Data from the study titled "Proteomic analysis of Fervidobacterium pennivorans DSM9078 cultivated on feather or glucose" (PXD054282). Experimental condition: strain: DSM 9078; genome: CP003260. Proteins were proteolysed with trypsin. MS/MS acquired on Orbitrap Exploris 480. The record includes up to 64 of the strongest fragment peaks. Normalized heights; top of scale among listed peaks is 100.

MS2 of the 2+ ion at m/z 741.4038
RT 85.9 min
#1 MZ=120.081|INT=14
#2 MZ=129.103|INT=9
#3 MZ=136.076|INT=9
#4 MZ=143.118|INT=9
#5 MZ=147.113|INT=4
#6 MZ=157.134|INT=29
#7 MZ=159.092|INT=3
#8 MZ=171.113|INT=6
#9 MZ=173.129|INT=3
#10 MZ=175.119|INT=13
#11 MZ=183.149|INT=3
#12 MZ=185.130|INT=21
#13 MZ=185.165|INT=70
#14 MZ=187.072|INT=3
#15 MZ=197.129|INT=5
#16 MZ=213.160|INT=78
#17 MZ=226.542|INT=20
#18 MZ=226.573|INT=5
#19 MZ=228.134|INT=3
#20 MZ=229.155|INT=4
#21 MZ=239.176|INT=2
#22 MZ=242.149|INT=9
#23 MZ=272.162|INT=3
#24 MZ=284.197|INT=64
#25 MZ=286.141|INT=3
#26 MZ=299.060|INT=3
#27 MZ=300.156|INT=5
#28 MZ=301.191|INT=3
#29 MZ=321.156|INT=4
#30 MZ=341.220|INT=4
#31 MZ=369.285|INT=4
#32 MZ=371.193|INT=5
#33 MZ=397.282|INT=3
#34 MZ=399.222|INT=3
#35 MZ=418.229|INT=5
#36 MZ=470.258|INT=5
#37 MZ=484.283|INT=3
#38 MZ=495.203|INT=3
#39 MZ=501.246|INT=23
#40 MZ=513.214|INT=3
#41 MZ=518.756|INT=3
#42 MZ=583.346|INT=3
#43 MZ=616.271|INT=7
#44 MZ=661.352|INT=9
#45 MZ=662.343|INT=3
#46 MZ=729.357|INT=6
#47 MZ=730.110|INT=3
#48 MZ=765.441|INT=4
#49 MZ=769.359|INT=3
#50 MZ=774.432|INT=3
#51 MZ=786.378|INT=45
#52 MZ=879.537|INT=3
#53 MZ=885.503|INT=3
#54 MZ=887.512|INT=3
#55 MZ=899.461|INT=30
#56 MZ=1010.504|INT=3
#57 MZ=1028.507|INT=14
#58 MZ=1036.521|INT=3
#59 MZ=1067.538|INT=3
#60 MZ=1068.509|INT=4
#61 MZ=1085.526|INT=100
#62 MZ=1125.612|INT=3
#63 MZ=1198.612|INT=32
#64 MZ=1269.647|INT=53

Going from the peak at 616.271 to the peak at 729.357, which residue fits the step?
The spacing of 113.086 matches leucine or isoleucine (L/I), whose residue mass is 113.084.

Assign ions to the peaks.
[(175.119, "y1"), (501.246, "y3"), (616.271, "y4"), (729.357, "y5"), (786.378, "y6"), (899.461, "y7"), (1028.507, "y8"), (1085.526, "y9"), (1198.612, "y10"), (1269.647, "y11"), (213.160, "b2"), (284.197, "b3"), (397.282, "b4"), (583.346, "b6"), (321.156, "y2-NH3"), (769.359, "y6-NH3"), (1068.509, "y9-NH3"), (185.165, "a2"), (369.285, "a4"), (143.118, "int. IG-CO"), (157.134, "int. IA-CO"), (171.113, "int. IG"), (185.130, "int. IA"), (187.072, "int. GE"), (242.149, "int. AIG"), (286.141, "int. GLD"), (300.156, "int. IGE"), (371.193, "int. AIGE"), (399.222, "int. IGLD"), (136.076, "Imm-Y")]

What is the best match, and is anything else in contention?
VIAIGEIGLDYYR
Confidence: 0.99

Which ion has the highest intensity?
m/z 1085.526 is identified as y9, representing the last 9 residues (GEIGLDYYR), charge 1+.

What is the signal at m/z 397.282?
m/z 397.282 is b4: the first 4 residues (VIAI), charge 1+.